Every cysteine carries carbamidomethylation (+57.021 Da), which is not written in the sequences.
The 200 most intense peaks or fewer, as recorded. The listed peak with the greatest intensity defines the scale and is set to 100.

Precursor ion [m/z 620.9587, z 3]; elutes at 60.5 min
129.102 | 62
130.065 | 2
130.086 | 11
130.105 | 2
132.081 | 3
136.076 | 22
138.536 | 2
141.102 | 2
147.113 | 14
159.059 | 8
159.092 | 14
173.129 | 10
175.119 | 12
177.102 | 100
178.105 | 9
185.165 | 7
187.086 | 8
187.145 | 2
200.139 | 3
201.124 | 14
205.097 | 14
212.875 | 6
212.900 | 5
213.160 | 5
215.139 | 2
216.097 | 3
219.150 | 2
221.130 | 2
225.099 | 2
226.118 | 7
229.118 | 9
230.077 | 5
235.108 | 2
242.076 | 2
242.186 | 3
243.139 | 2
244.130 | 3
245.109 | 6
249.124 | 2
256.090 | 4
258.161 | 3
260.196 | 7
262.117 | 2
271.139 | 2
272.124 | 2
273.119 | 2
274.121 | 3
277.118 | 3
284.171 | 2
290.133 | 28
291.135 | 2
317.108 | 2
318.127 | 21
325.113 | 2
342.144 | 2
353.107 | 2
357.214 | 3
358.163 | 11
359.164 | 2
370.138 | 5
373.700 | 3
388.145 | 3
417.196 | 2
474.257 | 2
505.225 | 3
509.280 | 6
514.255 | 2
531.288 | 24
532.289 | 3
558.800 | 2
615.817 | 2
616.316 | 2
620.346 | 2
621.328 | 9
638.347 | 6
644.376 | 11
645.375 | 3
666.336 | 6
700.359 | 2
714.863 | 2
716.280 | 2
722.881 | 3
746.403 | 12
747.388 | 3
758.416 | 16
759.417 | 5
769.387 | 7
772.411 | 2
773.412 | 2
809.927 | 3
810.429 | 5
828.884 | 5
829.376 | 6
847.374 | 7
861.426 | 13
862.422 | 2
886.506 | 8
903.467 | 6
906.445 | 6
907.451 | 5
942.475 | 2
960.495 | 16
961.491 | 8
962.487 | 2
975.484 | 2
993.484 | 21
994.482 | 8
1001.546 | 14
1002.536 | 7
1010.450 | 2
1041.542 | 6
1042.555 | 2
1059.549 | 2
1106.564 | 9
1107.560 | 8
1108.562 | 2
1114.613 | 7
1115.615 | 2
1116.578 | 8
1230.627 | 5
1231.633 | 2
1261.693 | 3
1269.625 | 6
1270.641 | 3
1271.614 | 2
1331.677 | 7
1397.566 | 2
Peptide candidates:
1. GFGGDSAYLSHMNTYIK, high
Mods: none
Molecular formula: C83H121N21O26S
Monoisotopic mass: 1859.8512 Da
Cleavages seen: 10 of 16
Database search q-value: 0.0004
Taxon: Dreissena polymorpha
Labelled peaks:
| m/z | ion |
|---|---|
| 147.11 | y1 |
| 260.20 | y2 |
| 638.35 | y5 |
| 769.39 | y6 |
| 906.45 | y7 |
| 993.48 | y8 |
| 1106.56 | y9 |
| 1269.63 | y10 |
| 828.88 | y15++ |
| 205.10 | b2 |
| 262.12 | b3 |
| 129.10 | y1-H2O |
| 130.09 | y1-NH3 |
| 242.19 | y2-H2O |
| 187.09 | b2-H2O |
| 177.10 | a2 |
| 230.08 | int GGD |
| 317.11 | int GGDS |
| 136.08 | immonium Y |
| 130.11 | y1-H2O 13C |
| 178.11 | a2 13C |
| 907.45 | y7 13C |
| 994.48 | y8 13C |
| 1107.56 | y9 13C |
| 1108.56 | y9 13C2 |
Further peaks fit a co-eluting peptide: MWVLTNGVVDSRPCVK, 3+, precursor 620.99. Ions: b2 318.13, b3 417.20, y7 861.43, y8 960.50, y10 1116.58, y11 1230.63, y12 1331.68

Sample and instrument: The specimen is from Dreissena polymorpha. Proteolysis: trypsin. The spectra were recorded on Q Exactive.